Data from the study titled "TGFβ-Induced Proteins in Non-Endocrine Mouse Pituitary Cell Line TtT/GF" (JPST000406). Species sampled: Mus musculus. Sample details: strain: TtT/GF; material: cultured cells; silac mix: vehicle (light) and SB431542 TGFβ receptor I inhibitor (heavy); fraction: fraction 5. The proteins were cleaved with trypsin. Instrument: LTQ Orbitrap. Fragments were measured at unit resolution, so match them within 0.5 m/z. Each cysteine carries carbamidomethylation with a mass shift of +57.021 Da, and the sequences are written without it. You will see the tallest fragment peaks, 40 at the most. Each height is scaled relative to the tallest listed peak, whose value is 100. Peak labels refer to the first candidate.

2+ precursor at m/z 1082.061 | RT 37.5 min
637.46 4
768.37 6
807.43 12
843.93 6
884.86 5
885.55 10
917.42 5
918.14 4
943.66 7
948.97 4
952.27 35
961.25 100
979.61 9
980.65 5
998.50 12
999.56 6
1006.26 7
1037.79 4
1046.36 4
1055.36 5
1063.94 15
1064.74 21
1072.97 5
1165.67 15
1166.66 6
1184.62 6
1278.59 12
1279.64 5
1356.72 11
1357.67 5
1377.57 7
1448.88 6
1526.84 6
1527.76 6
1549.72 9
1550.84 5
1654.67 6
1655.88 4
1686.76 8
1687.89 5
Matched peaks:
- y18^2, 961.25
- y18-H2O^2, 952.27
- y11, 1165.67
- y7, 807.43
- b9, 998.50
- y12, 1278.59
- b13, 1356.72
- b8, 885.55
- y9, 979.61
- y15, 1549.72
- y16, 1686.76
- y13, 1377.57
- b15, 1526.84
- b15+i, 1527.76
- b11, 1184.62
- b9+i, 999.56
- b7-H2O, 768.37
- y14, 1448.88
- b16, 1654.67
- y16^2, 843.93
- y16+i, 1687.89
- b13+i, 1357.67
- y12+i, 1279.64
- b10, 1055.36
- p-H2O^2, 1072.97
- y15+i, 1550.84
- y5, 637.46
Putative IDs: {"IEPHHTAVLGEGDAVQLENK[Label:13C(6)]": "99%"}
Mods: a heavy SILAC label on K20 | Chemical formula: C87[13C]6H149N27O32 | Theoretical neutral mass: 2162.1063 Da | Intensity explained: 78% | Bonds covered: 12 of 19 | Taxon: Mus musculus | Observed mass: 2162.107 Da | Residues the ladder does not order: I1-E2, P3-H4, G12-D13, A14-V15, L17-K20